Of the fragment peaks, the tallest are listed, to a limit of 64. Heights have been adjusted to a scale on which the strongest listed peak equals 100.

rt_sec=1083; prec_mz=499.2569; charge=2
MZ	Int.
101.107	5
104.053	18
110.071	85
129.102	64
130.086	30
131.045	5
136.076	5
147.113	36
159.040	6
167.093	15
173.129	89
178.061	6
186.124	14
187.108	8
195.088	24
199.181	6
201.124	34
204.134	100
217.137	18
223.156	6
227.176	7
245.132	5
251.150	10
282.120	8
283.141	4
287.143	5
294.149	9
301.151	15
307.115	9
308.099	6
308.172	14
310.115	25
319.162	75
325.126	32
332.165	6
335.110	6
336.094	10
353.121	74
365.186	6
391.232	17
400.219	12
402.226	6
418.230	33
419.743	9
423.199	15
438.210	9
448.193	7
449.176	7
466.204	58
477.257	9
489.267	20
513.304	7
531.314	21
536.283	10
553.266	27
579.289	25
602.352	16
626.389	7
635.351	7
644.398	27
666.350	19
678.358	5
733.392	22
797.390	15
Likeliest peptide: SLMISTAM(ox)K - firm, 99%
Modified residues: oxidation on M8
Error: +0.9 ppm
Explained intensity: 32%
Cleavage: one end was not made by the enzyme
Order taken from the database: S1-L2, S5-T6
Marked peaks: K immonium = 101.107, M immonium = 104.053, y1-H2O = 129.102, y1-NH3 = 130.086, y1 = 147.113, a2 = 173.129, b2 = 201.124, y2 = 294.149, b3 = 332.165, y3 = 365.186, y5-CH4SO = 489.267, y5 = 553.266, y6-CH4SO = 602.352, y6 = 666.350, y7-CH4SO = 733.392, y7 = 797.390

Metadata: Digestion of the proteins employed trypsin. Fragmentation: HCD.